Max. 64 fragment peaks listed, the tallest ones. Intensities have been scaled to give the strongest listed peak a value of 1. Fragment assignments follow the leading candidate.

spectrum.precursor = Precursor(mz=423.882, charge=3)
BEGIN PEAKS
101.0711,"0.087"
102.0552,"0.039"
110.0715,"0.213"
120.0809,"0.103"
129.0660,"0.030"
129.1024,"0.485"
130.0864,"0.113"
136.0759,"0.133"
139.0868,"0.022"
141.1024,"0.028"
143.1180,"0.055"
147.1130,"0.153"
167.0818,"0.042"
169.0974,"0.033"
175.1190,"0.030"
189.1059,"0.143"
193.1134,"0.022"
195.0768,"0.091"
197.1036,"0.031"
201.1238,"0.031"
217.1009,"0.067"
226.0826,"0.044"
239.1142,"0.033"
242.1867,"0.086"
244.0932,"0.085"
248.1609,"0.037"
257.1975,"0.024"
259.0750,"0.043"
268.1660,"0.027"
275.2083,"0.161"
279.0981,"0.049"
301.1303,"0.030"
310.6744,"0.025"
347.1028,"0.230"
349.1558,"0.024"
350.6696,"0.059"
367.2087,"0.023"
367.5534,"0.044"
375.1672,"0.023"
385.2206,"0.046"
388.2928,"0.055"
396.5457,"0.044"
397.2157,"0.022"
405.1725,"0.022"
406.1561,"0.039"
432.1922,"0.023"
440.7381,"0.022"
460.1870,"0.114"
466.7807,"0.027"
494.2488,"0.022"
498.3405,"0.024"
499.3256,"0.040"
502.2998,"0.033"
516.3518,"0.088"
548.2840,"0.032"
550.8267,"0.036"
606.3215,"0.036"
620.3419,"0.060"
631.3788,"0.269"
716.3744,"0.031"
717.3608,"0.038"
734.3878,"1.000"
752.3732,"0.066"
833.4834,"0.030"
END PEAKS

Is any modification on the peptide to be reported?
Yes, oxidation on M2.

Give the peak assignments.
| m/z | ion |
|---|---|
| 102.0552 | a1 |
| 110.0715 | imm. H |
| 120.0809 | imm. F |
| 129.1024 | y1-H2O |
| 130.0864 | y1-NH3 |
| 136.0759 | imm. Y |
| 147.1130 | y1 |
| 193.1134 | y3++ |
| 248.1609 | y2 |
| 259.0750 | b2-H2O |
| 367.2087 | y3-H2O |
| 385.2206 | y3 |
| 440.7381 | y7++ |
| 548.2840 | y4 |
| 752.3732 | y6 |

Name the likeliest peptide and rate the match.
EM(+15.99)LKGFYHTK (0.99)

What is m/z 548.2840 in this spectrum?
The ion observed at m/z 548.2840 is y4. It represents the last 4 residues (YHTK), charge 1+.